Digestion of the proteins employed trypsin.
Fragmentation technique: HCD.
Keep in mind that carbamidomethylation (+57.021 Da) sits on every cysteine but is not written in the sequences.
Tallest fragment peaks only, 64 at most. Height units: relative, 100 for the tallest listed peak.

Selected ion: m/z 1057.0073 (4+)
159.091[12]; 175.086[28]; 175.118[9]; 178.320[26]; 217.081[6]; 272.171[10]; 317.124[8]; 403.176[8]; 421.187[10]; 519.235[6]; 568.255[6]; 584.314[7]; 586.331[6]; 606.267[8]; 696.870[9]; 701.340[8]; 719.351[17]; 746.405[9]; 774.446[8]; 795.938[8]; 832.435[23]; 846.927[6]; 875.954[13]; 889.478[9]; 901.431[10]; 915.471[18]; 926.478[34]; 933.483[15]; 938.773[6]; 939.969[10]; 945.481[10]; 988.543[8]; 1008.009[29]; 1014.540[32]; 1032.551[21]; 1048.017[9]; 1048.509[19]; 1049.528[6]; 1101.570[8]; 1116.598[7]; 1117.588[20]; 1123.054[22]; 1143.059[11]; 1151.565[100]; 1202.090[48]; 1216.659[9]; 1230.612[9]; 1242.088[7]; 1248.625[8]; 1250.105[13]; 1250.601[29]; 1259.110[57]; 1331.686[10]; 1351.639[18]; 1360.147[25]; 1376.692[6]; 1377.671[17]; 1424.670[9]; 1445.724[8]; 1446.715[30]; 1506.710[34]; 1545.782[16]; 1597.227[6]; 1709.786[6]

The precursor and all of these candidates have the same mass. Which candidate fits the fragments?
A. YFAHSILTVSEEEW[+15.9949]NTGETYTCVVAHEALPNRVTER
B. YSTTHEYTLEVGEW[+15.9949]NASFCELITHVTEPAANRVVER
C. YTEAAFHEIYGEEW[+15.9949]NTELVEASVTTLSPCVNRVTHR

YFAHSILTVSEEEW[+15.9949]NTGETYTCVVAHEALPNRVTER (A).

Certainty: 0.90
Annotation: y1 (175.118), y12++ (696.870), y13++ (746.405), y14++ (795.938), y15++ (875.954), y16++ (926.478), y17++ (1008.009), y19++ (1123.054), y20++ (1151.565), y21++ (1202.090), y22++ (1259.110), y23++ (1360.147), y24++ (1424.670), y27++ (1597.227), b4 (519.235), b5 (606.267), b6 (719.351), b7 (832.435), b8 (933.483), b9 (1032.551), b11 (1248.625), b12 (1377.671), b13 (1506.710), y18-H2O++ (1049.528), y20-NH3++ (1143.059), y22-H2O++ (1250.105), y22-NH3++ (1250.601), y23-NH3++ (1351.639), b6-H2O (701.340), b8-H2O (915.471), b9-H2O (1014.540), b10-H2O (1101.570), b11-H2O (1230.612), internal SE (217.081), internal W[+15.9949]N (317.124), immonium W (159.091)